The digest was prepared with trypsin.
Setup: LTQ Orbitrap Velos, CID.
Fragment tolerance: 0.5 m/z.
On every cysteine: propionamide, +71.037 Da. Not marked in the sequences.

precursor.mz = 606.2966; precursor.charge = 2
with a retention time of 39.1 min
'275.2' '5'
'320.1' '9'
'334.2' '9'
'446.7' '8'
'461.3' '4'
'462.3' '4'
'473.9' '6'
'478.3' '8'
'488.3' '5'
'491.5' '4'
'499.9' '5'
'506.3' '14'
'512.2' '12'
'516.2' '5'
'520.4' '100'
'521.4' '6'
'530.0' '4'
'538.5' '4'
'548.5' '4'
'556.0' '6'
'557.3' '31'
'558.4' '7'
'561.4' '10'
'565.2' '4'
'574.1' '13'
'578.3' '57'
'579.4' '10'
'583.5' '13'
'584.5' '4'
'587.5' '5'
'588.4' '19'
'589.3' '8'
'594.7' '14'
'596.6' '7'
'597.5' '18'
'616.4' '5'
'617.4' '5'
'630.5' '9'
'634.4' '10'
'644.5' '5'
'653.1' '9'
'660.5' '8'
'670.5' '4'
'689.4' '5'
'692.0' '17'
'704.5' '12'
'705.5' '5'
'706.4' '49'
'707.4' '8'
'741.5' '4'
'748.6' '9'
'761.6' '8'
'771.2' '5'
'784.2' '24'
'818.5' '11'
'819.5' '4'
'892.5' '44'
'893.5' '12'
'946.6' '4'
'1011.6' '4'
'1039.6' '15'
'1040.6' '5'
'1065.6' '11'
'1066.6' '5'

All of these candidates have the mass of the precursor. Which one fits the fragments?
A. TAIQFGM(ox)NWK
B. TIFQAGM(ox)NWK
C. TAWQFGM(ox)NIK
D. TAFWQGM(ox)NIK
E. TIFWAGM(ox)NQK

The answer is D, TAFWQGM(ox)NIK. Matched ions (b and y): 6 for A, 4 for B, 7 for C, 12 for D and 4 for E.

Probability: 99%
What each peak is: 520.4: y8^2+ | 578.3: y5 | 706.4: y6 | 892.5: y7 | 597.5: precursor-H2O^2+ | 1039.6: y8 | 506.3: b4 | 893.5: y7 13C | 1065.6: b9 | 579.4: y5 13C | 634.4: b5 | 320.1: b3 | 446.7: y7^2+ | 478.3: a4 | 707.4: y6 13C | 521.4: y4 | 556.0: y9^2+ | 689.4: y6-NH3 | 616.4: b5-H2O | 1040.6: y8 13C | 488.3: b4-H2O | 1066.6: b9 13C